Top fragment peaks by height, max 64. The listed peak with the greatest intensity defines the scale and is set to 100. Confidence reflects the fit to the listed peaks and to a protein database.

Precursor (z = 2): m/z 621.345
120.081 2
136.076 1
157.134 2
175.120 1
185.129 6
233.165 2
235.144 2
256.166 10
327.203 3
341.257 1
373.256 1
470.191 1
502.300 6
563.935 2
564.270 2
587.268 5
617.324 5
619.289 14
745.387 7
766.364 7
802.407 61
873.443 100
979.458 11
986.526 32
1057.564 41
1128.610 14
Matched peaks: 175.120 -> y1, 373.256 -> y3, 502.300 -> y4, 617.324 -> y5, 745.387 -> y6, 802.407 -> y7, 873.443 -> y8, 986.526 -> y9, 1057.564 -> y10, 1128.610 -> y11, 185.129 -> b2, 256.166 -> b3, 157.134 -> a2, 327.203 -> internal AALA
Matches:
#1 IAALAGQDEVVR (near certain)
Calculated mass: 1240.6776 Da
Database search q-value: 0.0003
Taxon: Homo sapiens
Observed mass: 1240.675 Da
Residues the ladder does not order: none

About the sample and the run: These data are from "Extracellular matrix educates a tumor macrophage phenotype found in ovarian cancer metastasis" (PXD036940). Taxon: Homo sapiens. Conditions of this sample: clinical group: ovarian cancer metastasis; extract: ECM enrichment, urea solubilization, trypsin digest. Cleavage enzyme: trypsin. For these measurements the instrument was Q Exactive.